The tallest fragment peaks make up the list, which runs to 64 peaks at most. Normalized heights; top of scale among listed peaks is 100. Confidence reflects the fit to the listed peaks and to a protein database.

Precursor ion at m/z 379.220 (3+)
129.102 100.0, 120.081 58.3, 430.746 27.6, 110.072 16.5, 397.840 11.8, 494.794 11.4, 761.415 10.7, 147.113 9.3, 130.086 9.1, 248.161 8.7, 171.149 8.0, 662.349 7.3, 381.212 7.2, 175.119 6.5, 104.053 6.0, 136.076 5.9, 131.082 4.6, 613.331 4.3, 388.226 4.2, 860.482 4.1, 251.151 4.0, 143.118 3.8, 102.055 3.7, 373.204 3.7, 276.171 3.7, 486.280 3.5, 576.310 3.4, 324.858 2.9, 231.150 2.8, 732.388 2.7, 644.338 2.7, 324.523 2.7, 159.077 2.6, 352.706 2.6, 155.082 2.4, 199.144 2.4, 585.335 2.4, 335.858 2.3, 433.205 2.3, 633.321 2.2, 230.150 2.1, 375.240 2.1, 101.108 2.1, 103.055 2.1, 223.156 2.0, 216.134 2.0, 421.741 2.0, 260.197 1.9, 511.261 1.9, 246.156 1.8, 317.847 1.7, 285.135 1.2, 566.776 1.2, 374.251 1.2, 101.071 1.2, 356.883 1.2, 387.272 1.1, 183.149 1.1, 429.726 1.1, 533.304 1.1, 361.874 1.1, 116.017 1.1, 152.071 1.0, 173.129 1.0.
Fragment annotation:
147.11 y1 +K
248.16 y2 +T
533.30 y4 +RE
662.35 y5 +E
761.42 y6 +V
381.21 y6^2+
860.48 y7 +V
430.75 y7^2+
494.79 y8^2+ +K
276.17 b2 +FK
375.24 b3 +V
129.10 y1-H2O
130.09 y1-NH3
230.15 y2-H2O
644.34 y5-H2O
421.74 y7-H2O^2+
486.28 y8-NH3^2+
585.34 b5-H2O
171.15 internal-VV-CO
199.14 internal-VV
101.11 imm. K
102.06 imm. E
120.08 imm. F
Assignment: FKVVERETK
Confidence: 99%
Elemental formula: C51H86N14O15; Calculated mass: 1134.6397 Da; Explained intensity: 69%; Bonds covered: 7 of 8; Species: Homo sapiens; Neutral mass: 1134.638 Da; Order not fixed by the main ion series: R6-E7

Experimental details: Source species: Homo sapiens. Sample details: strain: K562; material: cytoplasmic fraction; extract: total protein; method: nanoLC-MS/MS Q Exactive Plus, data-dependent. The protease here was trypsin. The peptide ions were fragmented by HCD.